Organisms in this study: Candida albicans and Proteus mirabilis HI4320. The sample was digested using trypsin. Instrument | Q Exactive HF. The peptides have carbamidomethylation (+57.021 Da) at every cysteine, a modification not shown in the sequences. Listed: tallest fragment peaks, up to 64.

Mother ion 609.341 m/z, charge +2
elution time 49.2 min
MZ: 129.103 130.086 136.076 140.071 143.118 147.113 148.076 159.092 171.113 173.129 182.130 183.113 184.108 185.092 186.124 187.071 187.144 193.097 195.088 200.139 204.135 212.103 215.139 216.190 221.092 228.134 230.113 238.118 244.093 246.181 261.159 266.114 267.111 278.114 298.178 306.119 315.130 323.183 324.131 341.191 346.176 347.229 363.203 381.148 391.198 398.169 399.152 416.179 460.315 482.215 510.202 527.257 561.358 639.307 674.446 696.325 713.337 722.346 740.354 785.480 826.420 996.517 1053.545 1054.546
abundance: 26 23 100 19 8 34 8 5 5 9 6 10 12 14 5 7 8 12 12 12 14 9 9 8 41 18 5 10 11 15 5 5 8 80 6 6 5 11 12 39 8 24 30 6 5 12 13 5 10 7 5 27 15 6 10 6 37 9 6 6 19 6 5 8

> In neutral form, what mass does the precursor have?
The m/z less the proton mass (1.00728), all multiplied by 2, is 1216.667 Da.

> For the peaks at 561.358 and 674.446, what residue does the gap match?
With a residue mass of 113.084, leucine or isoleucine (L/I) matches the gap of 113.088.

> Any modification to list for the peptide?
Modifications to report: none.

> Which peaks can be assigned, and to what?
129.10  y1-H2O
130.09  y1-NH3
147.11  y1
212.10  b2-H2O
230.11  b2
246.18  y2
315.13  ADQ internal
347.23  y3
398.17  b4-H2O
399.15  b4-NH3
416.18  b4
460.32  y4
561.36  y5
639.31  b6-H2O
674.45  y6
740.35  b7-H2O
785.48  y7-NH3
1054.55  b10-NH3

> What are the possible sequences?
QTADQLTITVK
Certainty: 0.99
Could also be: -
Likely co-fragmented peptide: YGGLLWGEHGK/2 at m/z 608.81, with y2 204.14, b2 221.09, b3 278.11, y3 341.19, b4 391.20, y5 527.26, y6 713.34, y7 826.42, y10 1053.55